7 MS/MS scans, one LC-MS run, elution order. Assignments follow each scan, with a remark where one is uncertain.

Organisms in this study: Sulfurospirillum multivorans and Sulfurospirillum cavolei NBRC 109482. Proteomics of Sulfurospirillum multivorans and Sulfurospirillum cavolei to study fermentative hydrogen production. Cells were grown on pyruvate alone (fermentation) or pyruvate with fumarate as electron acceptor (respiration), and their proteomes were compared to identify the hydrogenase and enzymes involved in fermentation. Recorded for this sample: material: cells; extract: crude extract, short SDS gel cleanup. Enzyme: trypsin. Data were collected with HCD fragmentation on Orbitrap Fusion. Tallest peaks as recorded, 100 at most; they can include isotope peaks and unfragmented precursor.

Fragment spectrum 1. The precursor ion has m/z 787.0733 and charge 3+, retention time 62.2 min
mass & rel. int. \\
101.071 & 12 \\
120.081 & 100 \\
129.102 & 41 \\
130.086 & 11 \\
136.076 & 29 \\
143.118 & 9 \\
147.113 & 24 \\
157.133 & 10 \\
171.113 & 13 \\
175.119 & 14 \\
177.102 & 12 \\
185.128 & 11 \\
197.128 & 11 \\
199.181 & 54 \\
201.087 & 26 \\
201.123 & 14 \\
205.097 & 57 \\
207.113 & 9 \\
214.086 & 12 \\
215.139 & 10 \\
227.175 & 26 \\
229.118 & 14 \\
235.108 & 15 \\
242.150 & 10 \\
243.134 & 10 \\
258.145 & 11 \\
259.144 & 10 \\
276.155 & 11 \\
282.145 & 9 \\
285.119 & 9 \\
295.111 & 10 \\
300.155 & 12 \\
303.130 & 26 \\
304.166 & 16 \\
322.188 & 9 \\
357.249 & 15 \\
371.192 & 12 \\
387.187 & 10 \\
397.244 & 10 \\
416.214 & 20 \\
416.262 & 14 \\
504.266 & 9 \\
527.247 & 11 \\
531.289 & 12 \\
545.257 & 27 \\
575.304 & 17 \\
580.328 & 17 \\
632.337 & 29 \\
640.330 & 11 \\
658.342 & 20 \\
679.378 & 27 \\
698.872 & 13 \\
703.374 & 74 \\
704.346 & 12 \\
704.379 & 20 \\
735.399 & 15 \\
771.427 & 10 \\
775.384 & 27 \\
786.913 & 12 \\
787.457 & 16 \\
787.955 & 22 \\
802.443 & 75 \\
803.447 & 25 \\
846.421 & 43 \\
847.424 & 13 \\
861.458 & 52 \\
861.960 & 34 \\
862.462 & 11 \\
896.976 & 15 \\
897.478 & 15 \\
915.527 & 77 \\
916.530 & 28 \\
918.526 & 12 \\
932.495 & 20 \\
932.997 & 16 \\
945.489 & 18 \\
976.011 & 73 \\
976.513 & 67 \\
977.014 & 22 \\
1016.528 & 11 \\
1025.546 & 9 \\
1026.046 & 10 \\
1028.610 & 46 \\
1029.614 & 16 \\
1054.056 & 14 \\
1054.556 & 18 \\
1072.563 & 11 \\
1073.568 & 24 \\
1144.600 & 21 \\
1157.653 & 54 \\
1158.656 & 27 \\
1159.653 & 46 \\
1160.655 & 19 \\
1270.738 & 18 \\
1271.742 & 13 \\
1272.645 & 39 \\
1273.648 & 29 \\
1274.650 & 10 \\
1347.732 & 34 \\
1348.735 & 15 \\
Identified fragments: 120.081 [imm. F], 129.102 [y_1-H2O+], 130.086 [y_1-NH3+], 147.113 [y_1+], 177.102 [a_2+], 205.097 [b_2+], 242.150 [int AAV], 258.145 [y_2-H2O+], 276.155 [y_2+], 282.145 [int EAV-H2O], 300.155 [int EAV], 304.166 [b_3+], 371.192 [int VAAE], 387.187 [y_3-H2O+], 504.266 [y_4+], 575.304 [y_5+], 704.346 [y_6+], 775.384 [y_7+], 846.421 [y_8+], 847.424 [y_8+ 13C], 945.489 [y_9+], 1016.528 [b_10+], 1272.645 [b_14+], 1273.648 [b_14+ 13C], 1274.650 [b_14+ 13C2]
Best match: FGVSAAPVM[+57.0215]VAGAGAAVAAEAVEEK (moderate, 70%)

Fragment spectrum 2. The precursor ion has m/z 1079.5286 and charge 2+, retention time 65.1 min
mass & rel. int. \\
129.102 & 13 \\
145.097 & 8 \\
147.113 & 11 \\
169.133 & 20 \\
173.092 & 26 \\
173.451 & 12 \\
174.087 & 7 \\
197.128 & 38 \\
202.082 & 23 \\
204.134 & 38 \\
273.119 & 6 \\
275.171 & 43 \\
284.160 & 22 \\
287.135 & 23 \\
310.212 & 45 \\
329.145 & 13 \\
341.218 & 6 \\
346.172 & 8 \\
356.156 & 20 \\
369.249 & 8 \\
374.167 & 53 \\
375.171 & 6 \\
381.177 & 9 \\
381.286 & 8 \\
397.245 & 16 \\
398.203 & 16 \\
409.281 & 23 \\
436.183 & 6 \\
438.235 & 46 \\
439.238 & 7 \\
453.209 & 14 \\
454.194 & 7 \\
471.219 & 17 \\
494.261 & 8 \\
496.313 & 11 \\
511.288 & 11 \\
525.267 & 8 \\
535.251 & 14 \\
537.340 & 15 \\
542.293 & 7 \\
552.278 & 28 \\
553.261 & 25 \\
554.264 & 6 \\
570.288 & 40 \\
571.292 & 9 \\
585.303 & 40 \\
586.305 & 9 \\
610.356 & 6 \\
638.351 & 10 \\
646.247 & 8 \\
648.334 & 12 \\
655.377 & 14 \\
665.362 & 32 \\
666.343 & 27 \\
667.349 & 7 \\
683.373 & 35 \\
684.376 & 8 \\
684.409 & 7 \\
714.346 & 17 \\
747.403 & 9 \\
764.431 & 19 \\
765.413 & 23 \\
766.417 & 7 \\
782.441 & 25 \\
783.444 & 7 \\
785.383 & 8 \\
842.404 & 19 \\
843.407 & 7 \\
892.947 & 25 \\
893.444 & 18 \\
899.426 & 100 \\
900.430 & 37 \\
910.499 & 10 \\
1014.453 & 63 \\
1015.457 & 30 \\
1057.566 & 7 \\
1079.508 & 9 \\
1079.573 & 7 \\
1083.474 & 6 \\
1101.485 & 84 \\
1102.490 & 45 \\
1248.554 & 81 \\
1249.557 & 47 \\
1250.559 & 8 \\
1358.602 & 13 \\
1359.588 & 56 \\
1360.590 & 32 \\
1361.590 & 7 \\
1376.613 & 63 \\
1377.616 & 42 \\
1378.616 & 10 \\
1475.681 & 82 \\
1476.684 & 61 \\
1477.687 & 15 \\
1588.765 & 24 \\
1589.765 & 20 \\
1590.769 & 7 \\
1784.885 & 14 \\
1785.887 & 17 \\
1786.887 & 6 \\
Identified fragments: 129.102 [y_1-H2O+], 145.097 [a_2+], 147.113 [y_1+], 169.133 [int PV-CO], 173.092 [b_2+], 174.087 [int NS-CO], 197.128 [int PV], 202.082 [int NS], 204.134 [y_2+], 273.119 [int ANS], 275.171 [y_3+], 284.160 [int SPV], 287.135 [b_3+], 310.212 [int PVI], 341.218 [int IVQ], 346.172 [a_4+], 356.156 [b_4-H2O+], 374.167 [b_4+], 375.171 [b_4+ 13C], 397.245 [int SPVI], 398.203 [int NSPV], 409.281 [int PVIV], 438.235 [y_4+], 439.238 [y_4+ 13C], 453.209 [b_5-H2O+], 454.194 [b_5-NH3+], 471.219 [b_5+], 537.340 [int PVIVQ], 542.293 [a_6+], 552.278 [b_6-H2O+], 553.261 [b_6-NH3+], 554.264 [b_6-NH3+ 13C], 570.288 [b_6+], 571.292 [b_6+ 13C], 585.303 [y_5+], 586.305 [y_5+ 13C], 655.377 [a_7+], 665.362 [b_7-H2O+], 666.343 [b_7-NH3+], 667.349 [b_7-NH3+ 13C], 683.373 [b_7+], 684.376 [b_7+ 13C], 684.409 [int PVIVQF], 714.346 [y_6+], 764.431 [b_8-H2O+], 765.413 [b_8-NH3+], 766.417 [b_8-NH3+ 13C], 782.441 [b_8+], 783.444 [b_8+ 13C], 785.383 [y_7+], 842.404 [y_8+], 843.407 [y_8+ 13C], 892.947 [y_17++], 893.444 [y_17++ 13C], 899.426 [y_9+], 900.430 [y_9+ 13C], 910.499 [b_9+], 1014.453 [y_10+], 1015.457 [y_10+ 13C], 1057.566 [b_10+], 1083.474 [y_11-H2O+], 1101.485 [y_11+], 1102.490 [y_11+ 13C], 1248.554 [y_12+], 1249.557 [y_12+ 13C], 1250.559 [y_12+ 13C2], 1358.602 [y_13-H2O+], 1359.588 [y_13-NH3+], 1360.590 [y_13-NH3+ 13C], 1361.590 [y_13-NH3+ 13C2], 1376.613 [y_13+], 1377.616 [y_13+ 13C], 1378.616 [y_13+ 13C2], 1475.681 [y_14+], 1476.684 [y_14+ 13C], 1477.687 [y_14+ 13C2], 1588.765 [y_15+], 1589.765 [y_15+ 13C], 1590.769 [y_15+ 13C2], 1784.885 [y_17+], 1785.887 [y_17+ 13C], 1786.887 [y_17+ 13C2]
Best match: TANSPVIVQFSN[+0.9840]GGAEFYAGK (very strong, 99%)
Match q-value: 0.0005
Source protein: Fructose-bisphosphate aldolase (fba, A0AA86ALR9)
Stretches of unproven order: T1-A2

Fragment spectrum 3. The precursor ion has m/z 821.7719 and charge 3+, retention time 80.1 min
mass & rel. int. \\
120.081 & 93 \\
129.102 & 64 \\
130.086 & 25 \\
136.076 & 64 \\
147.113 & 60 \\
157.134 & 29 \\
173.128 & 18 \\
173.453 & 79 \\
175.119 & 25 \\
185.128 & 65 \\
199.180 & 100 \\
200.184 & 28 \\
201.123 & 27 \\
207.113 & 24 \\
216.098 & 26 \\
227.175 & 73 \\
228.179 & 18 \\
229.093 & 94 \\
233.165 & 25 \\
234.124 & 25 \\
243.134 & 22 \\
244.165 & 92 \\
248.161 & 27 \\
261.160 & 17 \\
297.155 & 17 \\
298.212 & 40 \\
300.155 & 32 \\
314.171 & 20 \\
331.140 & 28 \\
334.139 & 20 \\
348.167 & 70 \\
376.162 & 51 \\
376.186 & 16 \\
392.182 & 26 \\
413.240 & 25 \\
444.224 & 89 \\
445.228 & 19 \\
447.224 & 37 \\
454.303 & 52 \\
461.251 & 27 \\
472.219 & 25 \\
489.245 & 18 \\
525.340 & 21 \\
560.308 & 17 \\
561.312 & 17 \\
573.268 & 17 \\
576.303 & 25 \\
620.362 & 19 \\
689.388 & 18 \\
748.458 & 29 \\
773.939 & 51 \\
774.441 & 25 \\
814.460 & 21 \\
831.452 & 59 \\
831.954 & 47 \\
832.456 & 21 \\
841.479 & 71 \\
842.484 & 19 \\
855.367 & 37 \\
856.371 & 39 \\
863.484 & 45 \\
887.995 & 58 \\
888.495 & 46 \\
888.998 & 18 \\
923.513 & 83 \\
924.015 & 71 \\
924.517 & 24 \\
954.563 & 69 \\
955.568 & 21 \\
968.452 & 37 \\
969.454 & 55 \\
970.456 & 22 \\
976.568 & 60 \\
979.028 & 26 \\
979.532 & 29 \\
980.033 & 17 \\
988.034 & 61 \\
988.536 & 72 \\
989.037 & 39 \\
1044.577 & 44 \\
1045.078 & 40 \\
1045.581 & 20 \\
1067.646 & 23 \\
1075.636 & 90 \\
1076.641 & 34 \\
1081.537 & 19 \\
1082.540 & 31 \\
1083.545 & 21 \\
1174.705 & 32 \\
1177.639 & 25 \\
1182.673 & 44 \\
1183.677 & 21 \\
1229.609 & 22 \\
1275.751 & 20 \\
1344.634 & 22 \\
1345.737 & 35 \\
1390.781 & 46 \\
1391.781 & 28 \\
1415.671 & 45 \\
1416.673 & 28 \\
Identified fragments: 120.081 [imm. F], 129.102 [y_1-H2O+], 130.086 [y_1-NH3+], 147.113 [y_1+], 229.093 [b_3+], 248.161 [y_2+], 300.155 [int ALN[+0.9840]], 314.171 [int LEA], 348.167 [a_4+], 376.162 [b_4+], 461.251 [a_5+], 472.219 [b_5-NH3+], 489.245 [b_5+], 620.362 [y_6+], 748.458 [y_7+], 773.939 [y_15++], 774.441 [y_15++ 13C], 831.452 [y_16++], 831.954 [y_16++ 13C], 832.456 [y_16++ 13C2], 863.484 [y_8+], 887.995 [y_17++], 888.495 [y_17++ 13C], 888.998 [y_17++ 13C2], 923.513 [y_18++], 924.015 [y_18++ 13C], 924.517 [y_18++ 13C2], 976.568 [y_9+], 979.028 [y_19-H2O++], 979.532 [y_19-H2O++ 13C], 980.033 [y_19-H2O++ 13C2], 988.034 [y_19++], 988.536 [y_19++ 13C], 989.037 [y_19++ 13C2], 1044.577 [y_20++], 1045.078 [y_20++ 13C], 1045.581 [y_20++ 13C2], 1075.636 [y_10+], 1076.641 [y_10+ 13C], 1174.705 [y_11+], 1275.751 [y_12+], 1390.781 [y_13+], 1391.781 [y_13+ 13C]
Best match: GGNFLEALN[+0.9840]GVDTVVLDKTGTLTK (very strong, 99%)
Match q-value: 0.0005
Source protein: P-type Zn(2+) transporter (SMUL_1016, A0AA86E1Y7)
Stretches of unproven order: G1-N3, G10-V11, T19-L22

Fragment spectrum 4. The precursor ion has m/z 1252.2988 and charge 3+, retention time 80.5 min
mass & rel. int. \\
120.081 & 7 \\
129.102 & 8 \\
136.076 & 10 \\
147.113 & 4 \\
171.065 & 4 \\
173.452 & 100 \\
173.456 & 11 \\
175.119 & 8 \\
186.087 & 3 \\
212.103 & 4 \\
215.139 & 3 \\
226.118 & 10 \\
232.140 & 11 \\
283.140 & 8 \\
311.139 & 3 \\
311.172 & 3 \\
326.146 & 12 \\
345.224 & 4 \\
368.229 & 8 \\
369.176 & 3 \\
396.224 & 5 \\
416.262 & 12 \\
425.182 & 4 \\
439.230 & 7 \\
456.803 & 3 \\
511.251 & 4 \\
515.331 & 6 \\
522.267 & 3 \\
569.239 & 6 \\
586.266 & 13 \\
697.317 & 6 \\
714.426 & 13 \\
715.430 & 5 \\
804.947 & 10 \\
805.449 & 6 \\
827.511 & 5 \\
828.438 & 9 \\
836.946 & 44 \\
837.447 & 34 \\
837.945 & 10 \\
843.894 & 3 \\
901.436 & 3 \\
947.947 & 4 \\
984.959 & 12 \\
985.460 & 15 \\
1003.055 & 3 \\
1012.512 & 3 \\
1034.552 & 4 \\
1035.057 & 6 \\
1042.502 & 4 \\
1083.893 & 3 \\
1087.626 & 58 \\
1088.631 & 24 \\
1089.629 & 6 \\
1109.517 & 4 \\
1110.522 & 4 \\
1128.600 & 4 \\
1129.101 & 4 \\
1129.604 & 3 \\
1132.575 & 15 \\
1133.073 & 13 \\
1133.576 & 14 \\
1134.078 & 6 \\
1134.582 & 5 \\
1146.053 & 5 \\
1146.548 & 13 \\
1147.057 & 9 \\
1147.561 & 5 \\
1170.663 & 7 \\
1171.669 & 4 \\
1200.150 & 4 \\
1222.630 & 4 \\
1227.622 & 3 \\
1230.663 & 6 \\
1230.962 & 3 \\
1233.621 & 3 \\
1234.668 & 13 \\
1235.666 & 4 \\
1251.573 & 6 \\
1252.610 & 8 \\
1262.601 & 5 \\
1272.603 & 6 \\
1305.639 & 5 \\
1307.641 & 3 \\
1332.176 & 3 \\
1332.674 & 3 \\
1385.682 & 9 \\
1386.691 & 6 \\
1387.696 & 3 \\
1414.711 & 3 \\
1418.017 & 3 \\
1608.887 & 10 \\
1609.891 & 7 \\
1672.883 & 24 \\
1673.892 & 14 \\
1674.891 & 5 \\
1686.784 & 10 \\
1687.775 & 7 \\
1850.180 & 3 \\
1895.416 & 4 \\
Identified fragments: 120.081 [imm. F], 136.076 [imm. Y], 175.119 [y_1+], 186.087 [int QG], 212.103 [int NP], 226.118 [int PQ], 232.140 [y_2+], 283.140 [int PQG], 311.139 [b_2+], 311.172 [int NPV], 326.146 [int PNN], 345.224 [y_3+], 396.224 [int PQGI], 416.262 [y_4+], 425.182 [b_3+], 439.230 [int IPNN], 515.331 [y_5+], 586.266 [int PNNLM[+15.9949]], 714.426 [y_7+], 715.430 [y_7+ 13C], 804.947 [y_15-CH4SO++], 805.449 [y_15-CH4SO++ 13C], 827.511 [y_8+], 828.438 [y_15-NH3++], 836.946 [y_15++], 837.447 [y_15++ 13C], 837.945 [y_15++ 13C2], 843.894 [b_16++], 984.959 [b_19++], 985.460 [b_19++ 13C], 1034.552 [y_19++], 1035.057 [y_19++ 13C], 1087.626 [y_10+], 1088.631 [y_10+ 13C], 1089.629 [y_10+ 13C2], 1170.663 [y_11-CH4SO+], 1171.669 [y_11-CH4SO+ 13C], 1234.668 [y_11+], 1235.666 [y_11+ 13C], 1272.603 [b_12+], 1385.682 [b_13+], 1386.691 [b_13+ 13C], 1387.696 [b_13+ 13C2], 1608.887 [y_15-CH4SO+], 1609.891 [y_15-CH4SO+ 13C], 1672.883 [y_15+], 1673.892 [y_15+ 13C], 1674.891 [y_15+ 13C2], 1686.784 [b_16+], 1687.775 [b_16+ 13C]
Best match: YFNPVGAHESGLIGEDPQGIPNNLM[+15.9949]PYIAQVAIGR isolated at M+1 (very strong, 99%)
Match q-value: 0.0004
Source protein: UDP-glucose 4-epimerase (galE, A0AA86DYZ4)
Stretches of unproven order: Y1-F2, P4-L12, G14-D16, P17-G19, P21-L24, P26-Y27, A29-Q30

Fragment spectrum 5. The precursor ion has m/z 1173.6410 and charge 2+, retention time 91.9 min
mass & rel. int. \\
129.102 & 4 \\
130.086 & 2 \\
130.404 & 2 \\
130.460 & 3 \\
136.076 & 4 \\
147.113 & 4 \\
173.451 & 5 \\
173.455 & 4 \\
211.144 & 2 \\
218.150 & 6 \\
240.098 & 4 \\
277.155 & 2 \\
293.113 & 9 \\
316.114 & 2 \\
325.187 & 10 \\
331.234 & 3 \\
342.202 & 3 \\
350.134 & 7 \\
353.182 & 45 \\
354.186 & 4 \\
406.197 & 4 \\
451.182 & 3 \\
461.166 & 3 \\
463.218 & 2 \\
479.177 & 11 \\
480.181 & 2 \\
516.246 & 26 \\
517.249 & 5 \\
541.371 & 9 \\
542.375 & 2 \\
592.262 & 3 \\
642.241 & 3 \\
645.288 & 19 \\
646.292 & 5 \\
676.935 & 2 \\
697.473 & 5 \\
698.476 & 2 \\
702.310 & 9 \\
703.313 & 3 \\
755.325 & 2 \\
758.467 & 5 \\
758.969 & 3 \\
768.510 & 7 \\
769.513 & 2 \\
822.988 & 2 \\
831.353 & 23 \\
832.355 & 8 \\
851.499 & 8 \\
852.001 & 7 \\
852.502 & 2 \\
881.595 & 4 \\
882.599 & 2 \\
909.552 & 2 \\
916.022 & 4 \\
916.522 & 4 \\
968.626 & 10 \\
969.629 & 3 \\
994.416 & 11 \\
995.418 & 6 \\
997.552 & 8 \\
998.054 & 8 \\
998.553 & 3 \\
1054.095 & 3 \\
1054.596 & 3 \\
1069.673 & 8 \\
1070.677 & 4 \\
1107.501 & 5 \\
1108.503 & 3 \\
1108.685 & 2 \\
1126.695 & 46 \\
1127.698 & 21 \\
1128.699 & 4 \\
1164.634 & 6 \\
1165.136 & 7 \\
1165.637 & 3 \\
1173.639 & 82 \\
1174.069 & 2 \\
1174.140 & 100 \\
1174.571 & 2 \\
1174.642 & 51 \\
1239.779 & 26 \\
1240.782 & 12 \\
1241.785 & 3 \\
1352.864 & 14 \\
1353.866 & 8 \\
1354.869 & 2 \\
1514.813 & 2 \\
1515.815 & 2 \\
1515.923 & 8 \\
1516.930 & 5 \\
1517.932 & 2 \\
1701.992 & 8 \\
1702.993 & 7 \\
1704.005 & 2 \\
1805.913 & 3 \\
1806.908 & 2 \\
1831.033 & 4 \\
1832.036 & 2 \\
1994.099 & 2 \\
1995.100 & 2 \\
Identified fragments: 129.102 [y_1-H2O+], 130.086 [y_1-NH3+], 136.076 [imm. Y], 147.113 [y_1+], 211.144 [int PL], 218.150 [y_2+], 240.098 [b_3+], 277.155 [int IY], 293.113 [int YE], 316.114 [int EGE], 325.187 [a_4+], 331.234 [y_3+], 350.134 [int YEG], 353.182 [b_4+], 354.186 [b_4+ 13C], 406.197 [int IYE], 463.218 [int IYEG], 479.177 [int YEGE], 480.181 [int YEGE 13C], 516.246 [b_5+], 517.249 [b_5+ 13C], 541.371 [y_5+], 542.375 [y_5+ 13C], 645.288 [b_6+], 646.292 [b_6+ 13C], 676.935 [y_13++], 697.473 [y_6+], 698.476 [y_6+ 13C], 702.310 [b_7+], 703.313 [b_7+ 13C], 758.467 [y_14++], 758.969 [y_14++ 13C], 768.510 [y_7+], 769.513 [y_7+ 13C], 822.988 [y_15++], 831.353 [b_8+], 832.355 [b_8+ 13C], 851.499 [y_16++], 852.001 [y_16++ 13C], 852.502 [y_16++ 13C2], 881.595 [y_8+], 882.599 [y_8+ 13C], 916.022 [y_17++], 916.522 [y_17++ 13C], 968.626 [y_9+], 969.629 [y_9+ 13C], 994.416 [b_9+], 995.418 [b_9+ 13C], 997.552 [y_18++], 998.054 [y_18++ 13C], 998.553 [y_18++ 13C2], 1054.095 [y_19++], 1054.596 [y_19++ 13C], 1069.673 [y_10+], 1070.677 [y_10+ 13C], 1107.501 [b_10+], 1108.503 [b_10+ 13C], 1108.685 [y_11-H2O+], 1126.695 [y_11+], 1127.698 [y_11+ 13C], 1128.699 [y_11+ 13C2], 1164.634 [precursor-H2O++], 1165.136 [precursor-H2O++ 13C], 1165.637 [precursor-H2O++ 13C2], 1173.639 [precursor++], 1174.140 [precursor++ 13C], 1174.642 [precursor++ 13C2], 1239.779 [y_12+], 1240.782 [y_12+ 13C], 1241.785 [y_12+ 13C2], 1352.864 [y_13+], 1353.866 [y_13+ 13C], 1354.869 [y_13+ 13C2], 1515.923 [y_14+], 1516.930 [y_14+ 13C], 1517.932 [y_14+ 13C2], 1701.992 [y_16+], 1702.993 [y_16+ 13C], 1704.005 [y_16+ 13C2], 1805.913 [b_17+], 1806.908 [b_17+ 13C], 1831.033 [y_17+], 1832.036 [y_17+ 13C], 1994.099 [y_18+], 1995.100 [y_18+ 13C]
Best match: AN[-17.0265]AIYEGEYLLGTSIARPLIAK (moderate, 70%)

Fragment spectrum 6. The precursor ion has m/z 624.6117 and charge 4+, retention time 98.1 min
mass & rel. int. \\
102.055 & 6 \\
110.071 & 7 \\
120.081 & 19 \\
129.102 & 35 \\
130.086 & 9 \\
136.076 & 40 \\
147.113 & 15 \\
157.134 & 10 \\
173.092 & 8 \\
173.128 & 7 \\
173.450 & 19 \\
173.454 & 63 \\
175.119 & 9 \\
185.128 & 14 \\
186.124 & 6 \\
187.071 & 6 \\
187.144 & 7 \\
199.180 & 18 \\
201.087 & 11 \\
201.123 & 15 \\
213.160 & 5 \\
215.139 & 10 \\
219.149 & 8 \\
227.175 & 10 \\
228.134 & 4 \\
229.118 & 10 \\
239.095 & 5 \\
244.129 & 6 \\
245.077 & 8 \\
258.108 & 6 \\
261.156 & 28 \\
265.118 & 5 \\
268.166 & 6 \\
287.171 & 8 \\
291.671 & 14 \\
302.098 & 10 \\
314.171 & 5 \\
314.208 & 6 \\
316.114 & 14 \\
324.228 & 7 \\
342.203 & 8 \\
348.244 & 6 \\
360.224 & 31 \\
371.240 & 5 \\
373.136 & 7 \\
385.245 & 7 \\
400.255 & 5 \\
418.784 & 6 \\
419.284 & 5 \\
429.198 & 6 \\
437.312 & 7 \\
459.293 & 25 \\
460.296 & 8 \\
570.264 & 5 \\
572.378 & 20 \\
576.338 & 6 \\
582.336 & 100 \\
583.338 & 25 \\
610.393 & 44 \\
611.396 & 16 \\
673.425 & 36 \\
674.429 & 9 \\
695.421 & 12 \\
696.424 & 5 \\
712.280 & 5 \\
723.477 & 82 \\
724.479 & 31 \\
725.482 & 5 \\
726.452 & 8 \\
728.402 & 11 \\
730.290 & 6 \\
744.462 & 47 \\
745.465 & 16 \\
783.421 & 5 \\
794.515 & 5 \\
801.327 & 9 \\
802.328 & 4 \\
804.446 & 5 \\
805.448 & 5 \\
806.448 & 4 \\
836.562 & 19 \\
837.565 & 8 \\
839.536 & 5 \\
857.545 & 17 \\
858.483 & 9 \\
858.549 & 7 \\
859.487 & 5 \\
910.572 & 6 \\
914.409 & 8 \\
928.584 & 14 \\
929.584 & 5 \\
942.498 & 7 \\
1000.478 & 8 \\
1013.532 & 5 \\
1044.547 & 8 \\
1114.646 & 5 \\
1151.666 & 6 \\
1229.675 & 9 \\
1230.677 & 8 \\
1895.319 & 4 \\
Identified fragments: 102.055 [imm. E], 129.102 [y_1-H2O+], 130.086 [y_1-NH3+], 147.113 [y_1+], 244.129 [y_2-NH3+], 258.108 [int GEA], 261.156 [y_2+], 287.171 [b_3+], 302.098 [int DGE], 314.171 [int IAE], 314.208 [int TLV], 316.114 [int AED], 324.228 [int PLL], 360.224 [y_3+], 373.136 [int DGEA], 385.245 [int ATLV], 418.784 [b_8++], 419.284 [b_8++ 13C], 429.198 [int IAED], 437.312 [int PLLI], 459.293 [y_4+], 460.296 [y_4+ 13C], 572.378 [y_5+], 576.338 [b_11++], 610.393 [b_6+], 611.396 [b_6+ 13C], 673.425 [y_6+], 674.429 [y_6+ 13C], 723.477 [b_7+], 724.479 [b_7+ 13C], 725.482 [b_7+ 13C2], 726.452 [y_7-H2O+], 744.462 [y_7+], 745.465 [y_7+ 13C], 783.421 [b_15++], 836.562 [b_8+], 837.565 [b_8+ 13C], 839.536 [y_8-H2O+], 857.545 [y_8+], 858.549 [y_8+ 13C], 910.572 [y_9-H2O+], 928.584 [y_9+], 929.584 [y_9+ 13C], 1114.646 [y_11+], 1151.666 [b_11+], 1229.675 [y_12+], 1230.677 [y_12+ 13C]
Best match: TGKPLLIIAEDIDGEALATLVVNK isolated at M+2 (very strong, 99%)
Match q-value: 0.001
Stretches of unproven order: T1-K3, P4-L6, A9-D11, G14-E15

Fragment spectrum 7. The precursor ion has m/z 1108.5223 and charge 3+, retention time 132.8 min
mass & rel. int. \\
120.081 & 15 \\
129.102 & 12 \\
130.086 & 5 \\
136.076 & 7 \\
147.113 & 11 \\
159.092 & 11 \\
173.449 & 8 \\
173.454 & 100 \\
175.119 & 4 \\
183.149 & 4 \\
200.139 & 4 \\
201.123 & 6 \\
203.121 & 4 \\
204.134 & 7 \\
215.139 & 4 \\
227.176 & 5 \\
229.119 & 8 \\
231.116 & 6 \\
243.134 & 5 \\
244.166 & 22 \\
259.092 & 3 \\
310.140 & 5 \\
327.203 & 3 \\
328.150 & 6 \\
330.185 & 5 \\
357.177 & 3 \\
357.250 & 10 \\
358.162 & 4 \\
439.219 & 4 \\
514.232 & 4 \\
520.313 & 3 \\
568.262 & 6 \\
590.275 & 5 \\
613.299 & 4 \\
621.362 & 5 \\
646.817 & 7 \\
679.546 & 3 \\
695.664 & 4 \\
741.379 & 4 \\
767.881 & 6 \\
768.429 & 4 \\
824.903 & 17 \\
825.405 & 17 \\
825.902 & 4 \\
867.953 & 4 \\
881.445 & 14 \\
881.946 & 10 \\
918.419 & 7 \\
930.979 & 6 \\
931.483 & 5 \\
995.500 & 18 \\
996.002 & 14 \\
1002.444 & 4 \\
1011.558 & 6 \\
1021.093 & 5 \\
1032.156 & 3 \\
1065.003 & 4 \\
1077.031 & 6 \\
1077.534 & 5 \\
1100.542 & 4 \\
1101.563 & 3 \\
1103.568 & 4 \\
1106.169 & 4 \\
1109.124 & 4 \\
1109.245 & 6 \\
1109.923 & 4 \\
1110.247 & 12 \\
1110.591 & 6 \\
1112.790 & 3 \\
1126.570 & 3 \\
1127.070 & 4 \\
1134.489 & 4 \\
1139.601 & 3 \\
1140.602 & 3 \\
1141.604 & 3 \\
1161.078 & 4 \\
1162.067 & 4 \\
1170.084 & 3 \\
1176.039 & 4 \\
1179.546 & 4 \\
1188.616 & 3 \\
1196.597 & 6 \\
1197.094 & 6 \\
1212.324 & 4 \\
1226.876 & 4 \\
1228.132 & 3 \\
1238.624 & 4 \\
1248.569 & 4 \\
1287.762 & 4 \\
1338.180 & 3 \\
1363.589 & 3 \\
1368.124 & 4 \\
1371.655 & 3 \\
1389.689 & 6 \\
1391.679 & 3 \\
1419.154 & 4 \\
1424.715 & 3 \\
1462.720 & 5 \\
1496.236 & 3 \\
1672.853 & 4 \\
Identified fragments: 120.081 [imm. F], 129.102 [y_1-H2O+], 130.086 [y_1-NH3+], 136.076 [imm. Y], 147.113 [y_1+], 203.121 [a_2+], 231.116 [b_2+], 244.166 [y_2+], 330.185 [b_3+], 357.250 [y_3+], 520.313 [y_4+], 621.362 [y_5+], 768.429 [y_6+], 1002.444 [b_9+], 1139.601 [y_9+], 1140.602 [y_9+ 13C], 1141.604 [y_9+ 13C2]
Best match: MVVLDEADEMLDM[+15.9949]GFLEDIEEIFTYLPK isolated at M+2 (weak, 50%); else MVVLDEADEM[+15.9949]LDMGFLEDIEEIFTYLPK isolated at M+2 (weak, 40%)
Localization is not certain.
Source protein: RNA helicase (SMUL_2938, A0AA86APR5)